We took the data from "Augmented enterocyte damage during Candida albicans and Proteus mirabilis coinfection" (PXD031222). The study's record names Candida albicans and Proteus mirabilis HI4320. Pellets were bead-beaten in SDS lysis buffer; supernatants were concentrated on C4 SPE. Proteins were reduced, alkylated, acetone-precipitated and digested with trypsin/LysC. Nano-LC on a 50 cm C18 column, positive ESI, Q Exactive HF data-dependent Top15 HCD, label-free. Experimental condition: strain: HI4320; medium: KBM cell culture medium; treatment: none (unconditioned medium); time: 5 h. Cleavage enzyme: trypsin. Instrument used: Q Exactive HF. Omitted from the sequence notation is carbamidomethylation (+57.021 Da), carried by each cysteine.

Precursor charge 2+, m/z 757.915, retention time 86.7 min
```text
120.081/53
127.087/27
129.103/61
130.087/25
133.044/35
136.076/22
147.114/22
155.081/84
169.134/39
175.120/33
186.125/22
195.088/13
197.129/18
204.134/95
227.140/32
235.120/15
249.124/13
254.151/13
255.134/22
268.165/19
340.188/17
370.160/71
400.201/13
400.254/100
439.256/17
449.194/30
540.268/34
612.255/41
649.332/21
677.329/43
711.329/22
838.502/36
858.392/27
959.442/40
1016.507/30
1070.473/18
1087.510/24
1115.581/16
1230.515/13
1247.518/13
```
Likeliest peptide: (+26.02)-VEDLGHPIEVPVGK
Probability correct: 90%
Modified residues: an acetaldehyde adduct on the N-terminus; Theoretical neutral mass: 1513.8140 Da; Share of listed intensity explained: 59%; Backbone bonds with an ion: 8 of 13; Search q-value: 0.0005; Organism: Proteus mirabilis
Peak assignments:
```text
120.081/53 = unknown
127.087/27 = unknown
129.103/61 = y1-H2O+
130.087/25 = y1-NH3+
133.044/35 = unknown
136.076/22 = unknown
147.114/22 = y1+
155.081/84 = unknown
169.134/39 = VP-CO internal
175.120/33 = unknown
186.125/22 = y2-H2O+
195.088/13 = GH internal
197.129/18 = VP internal
204.134/95 = y2+
227.140/32 = a2+
235.120/15 = HP internal
249.124/13 = unknown
254.151/13 = PVG internal
255.134/22 = b2+
268.165/19 = unknown
340.188/17 = PIE internal
370.160/71 = b3+
400.201/13 = unknown
400.254/100 = y4+
439.256/17 = PIEV internal
449.194/30 = unknown
540.268/34 = b5+
612.255/41 = unknown
649.332/21 = a6+
677.329/43 = b6+
711.329/22 = unknown
838.502/36 = y8+
858.392/27 = unknown
959.442/40 = unknown
1016.507/30 = b9+
1070.473/18 = unknown
1087.510/24 = unknown
1115.581/16 = b10+
1230.515/13 = unknown
1247.518/13 = unknown
```